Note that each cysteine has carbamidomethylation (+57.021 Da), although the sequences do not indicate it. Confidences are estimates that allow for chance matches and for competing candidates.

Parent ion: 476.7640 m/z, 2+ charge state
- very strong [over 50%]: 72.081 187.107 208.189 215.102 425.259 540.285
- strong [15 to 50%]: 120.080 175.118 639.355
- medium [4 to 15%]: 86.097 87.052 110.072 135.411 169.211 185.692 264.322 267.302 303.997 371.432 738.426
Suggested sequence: DVVVDIHR
Match probability: 99%
Modified residues: none
Chemical formula: C41H69N13O13
Explained intensity: 76%
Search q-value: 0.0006
Source protein: Nuclear migration protein nudC (NUDC, A0ABI8A7A7)
Position in protein: 198-205
Protein's organism: Felis catus
Precursor neutral mass: 951.513 Da
Stretches of unproven order: D1-V2, I6-H7
Interpreted peaks:
ion	m/z
imm(V)	72.081
imm(L/I)	86.097
imm(H)	110.072
y(1)	175.118
a(2)	187.107
b(2)	215.102
y(3)	425.259
y(4)	540.285
y(5)	639.355
y(6)	738.426

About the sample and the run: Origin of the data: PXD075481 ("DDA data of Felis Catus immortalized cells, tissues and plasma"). The sample analysed here came from Felis catus. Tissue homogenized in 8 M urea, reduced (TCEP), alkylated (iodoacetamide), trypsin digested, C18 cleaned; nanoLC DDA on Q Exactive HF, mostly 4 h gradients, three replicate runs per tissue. The sample: material: brain tissue; health: healthy. The protease here was trypsin. MS2 spectra: HCD, acquired on Q Exactive HF.